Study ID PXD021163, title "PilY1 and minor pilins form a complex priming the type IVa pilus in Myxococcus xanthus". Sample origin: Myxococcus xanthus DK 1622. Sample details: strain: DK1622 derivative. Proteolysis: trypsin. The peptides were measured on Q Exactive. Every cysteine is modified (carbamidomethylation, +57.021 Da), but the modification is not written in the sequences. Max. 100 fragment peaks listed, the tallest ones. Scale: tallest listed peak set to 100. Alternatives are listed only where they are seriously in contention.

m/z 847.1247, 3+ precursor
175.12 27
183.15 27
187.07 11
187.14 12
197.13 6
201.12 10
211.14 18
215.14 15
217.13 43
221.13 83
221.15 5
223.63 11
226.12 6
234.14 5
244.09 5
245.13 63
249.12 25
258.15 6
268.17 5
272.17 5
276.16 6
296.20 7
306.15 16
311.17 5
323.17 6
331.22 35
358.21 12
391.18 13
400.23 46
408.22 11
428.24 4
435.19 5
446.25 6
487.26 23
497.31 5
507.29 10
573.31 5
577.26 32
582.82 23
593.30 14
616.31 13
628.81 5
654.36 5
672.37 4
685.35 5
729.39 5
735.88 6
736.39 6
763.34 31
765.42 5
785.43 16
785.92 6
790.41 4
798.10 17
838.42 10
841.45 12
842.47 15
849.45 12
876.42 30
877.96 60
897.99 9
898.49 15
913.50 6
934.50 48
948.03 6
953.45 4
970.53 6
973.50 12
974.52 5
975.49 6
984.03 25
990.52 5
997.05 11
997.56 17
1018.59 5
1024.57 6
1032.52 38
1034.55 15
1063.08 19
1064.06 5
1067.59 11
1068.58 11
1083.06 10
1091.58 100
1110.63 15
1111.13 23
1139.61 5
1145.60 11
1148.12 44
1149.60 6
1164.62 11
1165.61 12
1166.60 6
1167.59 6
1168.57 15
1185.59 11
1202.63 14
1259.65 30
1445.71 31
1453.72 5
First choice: FPLGGTVLGQVTLAPDALVEDDRR (99%)
PTMs: none | Chemical formula: C112H183N31O36 | Monoisotopic mass: 2538.3442 Da | Precursor error: +3.2 ppm | Intensity explained: 53% | Backbone bonds with an ion: 18 of 23 | Source protein: Aerotolerance regulator N-terminal domain-containing protein (MXAN_6612, Q1CXZ3) | Position in protein: 306-329 | Neutral mass: 2538.352 Da
Peaks accounted for:
175.12 → y_1
183.15 → internal PL-CO
187.07 → internal DA
187.14 → internal TL-CO
197.13 → internal TL-H2O
201.12 → internal TV
211.14 → internal PL
215.14 → internal TL
217.13 → a_2
223.63 → y_3²⁺
245.13 → b_2
258.15 → internal GTV
268.17 → internal PLG
331.22 → y_2
358.21 → b_3
446.25 → y_3
487.26 → y_8²⁺
573.31 → b_6
593.30 → y_10²⁺
628.81 → y_11²⁺
654.36 → b_7-H2O
672.37 → b_7
685.35 → y_12²⁺
735.88 → y_13²⁺
736.39 → y_13²⁺+i
785.43 → y_14²⁺
798.10 → y_23³⁺
841.45 → parent-NH3³⁺
842.47 → b_9
849.45 → y_15²⁺
877.96 → y_16²⁺
934.50 → y_17²⁺
970.53 → b_10
973.50 → y_8
984.03 → y_18²⁺
1034.55 → y_19²⁺
1063.08 → y_20²⁺
1083.06 → y_21-NH3²⁺
1091.58 → y_21²⁺
1139.61 → y_22-NH3²⁺
1148.12 → y_22²⁺
1167.59 → y_10-H2O
1168.57 → y_10-NH3
1185.59 → y_10
1453.72 → y_13-NH3
Likely also present: TFGEGGLGVLWWDEK, 2+, precursor 847.41. Ions: b_2 249.12, y_2 276.16, b_3 306.15, y_3 391.18, b_4 435.19, y_4 577.26, y_5 763.34, y_6 876.42, y_7 975.49, y_8 1032.52, y_9 1145.60, y_10 1202.63, y_11 1259.65, y_13 1445.71